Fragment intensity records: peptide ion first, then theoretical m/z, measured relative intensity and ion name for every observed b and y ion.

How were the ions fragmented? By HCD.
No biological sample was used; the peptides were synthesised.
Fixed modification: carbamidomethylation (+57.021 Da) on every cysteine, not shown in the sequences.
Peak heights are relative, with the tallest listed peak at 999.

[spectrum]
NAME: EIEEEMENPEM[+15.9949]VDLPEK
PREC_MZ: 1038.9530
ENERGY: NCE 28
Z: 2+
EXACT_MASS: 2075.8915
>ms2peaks
147.113; 50 <y1> / 243.134; 100 <b2> / 276.155; 40 <y2> / 372.177; 130 <b3> / 373.208; 969 <y3> / 486.292; 230 <y4> / 501.219; 120 <b4> / 601.319; 220 <y5> / 630.262; 230 <b5> / 700.388; 130 <y6>
761.302; 150 <b6> / 788.847; 20 <y13(2+)> / 847.423; 70 <y7> / 853.368; 10 <y14(2+)> / 890.345; 180 <b7> / 917.890; 10 <y15(2+)> / 976.466; 50 <y8> / 1004.388; 130 <b8> / 1073.518; 999 <y9> / 1187.561; 480 <y10>
1230.483; 10 <b10> / 1316.604; 280 <y11> / 1377.518; 10 <b11> / 1447.644; 190 <y12> / 1476.587; 20 <b12> / 1576.687; 80 <y13> / 1705.729; 40 <y14>

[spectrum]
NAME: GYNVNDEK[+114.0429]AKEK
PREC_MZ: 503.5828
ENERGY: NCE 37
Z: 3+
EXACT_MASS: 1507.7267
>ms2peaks
147.113; 829 <y1> / 221.092; 589 <b2> / 276.155; 569 <y2> / 335.135; 270 <b3> / 404.250; 490 <y3> / 475.287; 709 <y4> / 481.251; 330 <y7(2+)> / 538.273; 639 <y8(2+)> / 587.807; 420 <y9(2+)> / 644.828; 200 <y10(2+)>
717.425; 430 <y5> / 846.468; 420 <y6> / 961.495; 619 <y7> / 1075.538; 999 <y8>

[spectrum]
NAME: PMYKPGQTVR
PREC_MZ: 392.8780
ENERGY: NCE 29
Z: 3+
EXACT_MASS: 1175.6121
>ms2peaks
175.119; 60 <y1> / 229.101; 50 <b2> / 274.187; 20 <y2> / 329.188; 100 <y6(2+)> / 375.235; 50 <y3> / 393.235; 130 <y7(2+)> / 452.223; 20 <b8(2+)> / 474.767; 30 <y8(2+)> / 503.294; 40 <y4> / 540.287; 80 <y9(2+)>
560.315; 100 <y5> / 657.368; 999 <y6> / 785.463; 80 <y7> / 948.526; 30 <y8>

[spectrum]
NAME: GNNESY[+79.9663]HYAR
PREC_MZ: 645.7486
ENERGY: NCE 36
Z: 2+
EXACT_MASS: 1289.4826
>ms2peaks
172.072; 410 <b2> / 175.119; 300 <y1> / 246.156; 340 <y2> / 286.115; 50 <b3> / 395.158; 60 <y5(2+)> / 409.219; 519 <y3> / 438.674; 140 <y6(2+)> / 503.195; 50 <y7(2+)> / 546.278; 470 <y4> / 560.216; 50 <y8(2+)>
789.308; 380 <y5> / 876.340; 999 <y6> / 1005.383; 160 <y7> / 1119.426; 150 <y8>